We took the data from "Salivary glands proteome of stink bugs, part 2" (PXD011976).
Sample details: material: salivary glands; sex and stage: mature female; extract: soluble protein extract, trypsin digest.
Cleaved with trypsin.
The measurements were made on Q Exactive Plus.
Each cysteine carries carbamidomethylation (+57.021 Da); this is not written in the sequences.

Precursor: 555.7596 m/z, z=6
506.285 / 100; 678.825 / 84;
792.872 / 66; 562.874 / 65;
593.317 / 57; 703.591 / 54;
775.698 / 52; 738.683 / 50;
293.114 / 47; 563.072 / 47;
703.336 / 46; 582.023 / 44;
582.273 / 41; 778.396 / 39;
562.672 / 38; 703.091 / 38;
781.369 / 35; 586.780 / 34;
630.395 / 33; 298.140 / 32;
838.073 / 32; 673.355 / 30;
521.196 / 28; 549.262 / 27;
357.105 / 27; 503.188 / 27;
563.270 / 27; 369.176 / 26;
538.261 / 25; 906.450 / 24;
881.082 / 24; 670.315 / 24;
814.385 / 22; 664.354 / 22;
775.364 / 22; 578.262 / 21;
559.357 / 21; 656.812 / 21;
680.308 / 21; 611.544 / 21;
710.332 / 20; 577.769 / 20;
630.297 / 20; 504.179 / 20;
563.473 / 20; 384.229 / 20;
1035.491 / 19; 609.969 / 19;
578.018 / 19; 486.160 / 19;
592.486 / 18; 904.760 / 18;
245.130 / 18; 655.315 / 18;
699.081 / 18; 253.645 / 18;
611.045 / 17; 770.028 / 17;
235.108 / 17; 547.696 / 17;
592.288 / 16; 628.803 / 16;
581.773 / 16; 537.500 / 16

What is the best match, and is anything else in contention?
GNSDFPAEAVQSYHNKPMPSHEQNASPRPH - 0.99

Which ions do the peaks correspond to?
506.285 = y4, 678.825 = y12^2, 792.872 = y14^2, 593.317 = y5, 738.683 = y19^3, 778.396 = y7, 781.369 = y20^3, 586.780 = y10^2, 298.140 = PAE internal, 838.073 = y22^3, 521.196 = b5, 357.105 = b4-17, 503.188 = b5-18, 369.176 = PAEA internal, 906.450 = y8, 881.082 = y23^3, 670.315 = y12-17^2, 814.385 = y21^3, 664.354 = y6, 578.262 = y10-17^2, 577.769 = y10-18^2, 630.297 = y11^2, 504.179 = b5-17, 1035.491 = y9, 904.760 = y24^3, 245.130 = y4-17^2, 655.315 = y17^3, 253.645 = y4^2

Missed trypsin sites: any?
None.

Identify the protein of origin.
Death-associated protein 1 (NEZAVI_LOCUS3767, A0A9P0EFV4), residues 66 to 95.

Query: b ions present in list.
b5.

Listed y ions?
y4, y5, y6, y7, y8, y9, y10, y11, y12, y14, y17, y19, y20, y21, y22, y23 and y24.